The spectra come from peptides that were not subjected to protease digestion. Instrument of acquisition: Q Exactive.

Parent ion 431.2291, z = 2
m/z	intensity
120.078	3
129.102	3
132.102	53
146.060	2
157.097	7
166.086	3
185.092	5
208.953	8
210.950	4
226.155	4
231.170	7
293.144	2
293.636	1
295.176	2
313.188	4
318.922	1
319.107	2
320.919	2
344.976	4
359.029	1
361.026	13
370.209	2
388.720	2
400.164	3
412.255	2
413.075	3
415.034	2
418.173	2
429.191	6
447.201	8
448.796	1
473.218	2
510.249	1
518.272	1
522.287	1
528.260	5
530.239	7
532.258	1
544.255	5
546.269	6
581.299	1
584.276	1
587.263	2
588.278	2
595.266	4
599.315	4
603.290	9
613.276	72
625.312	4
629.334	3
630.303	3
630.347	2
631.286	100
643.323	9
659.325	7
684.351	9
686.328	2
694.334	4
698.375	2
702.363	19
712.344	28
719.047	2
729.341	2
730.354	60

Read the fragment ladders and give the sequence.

Precursor record: m/z 431.2291 | charge 2+ | neutral mass 860.444 Da.

b ladder, read from the N-terminal end, beginning with a proton (1.007):
b2 185.092: +184.085 = a gap that may be P + S (this step gives no order)
b3 313.188: +128.096 = K
b4 370.209: +57.021 = G
b5 473.218: +103.009 = C
b6 530.239: +57.021 = G
b7 631.286: +101.047 = T
b8 730.354: +99.068 = V
End of the b ladder to MH+ - H2O: 113.09 = L/I

These singly charged ions give only part of the sequence: [184.085 Da]KGCGTVL. Mass does not tell L from I, so L stands for either.

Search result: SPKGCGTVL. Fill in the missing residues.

SP weighs 184.085, for the gap of 184.085.
Peptide mass: 860.443 Da (calculated).

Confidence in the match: 99%
Peaks accounted for: y1 at 132.102, a2 at 157.097, b2 at 185.092, internal PK at 226.155, y2 at 231.170, b3-H2O at 295.176, b3 at 313.188, internal GCGT at 319.107, b4 at 370.209, b5 at 473.218, b6 at 530.239, internal PKGCGT at 544.255, a7 at 603.290, b7-H2O at 613.276, b7 at 631.286, a8 at 702.363, b8-H2O at 712.344, b8 at 730.354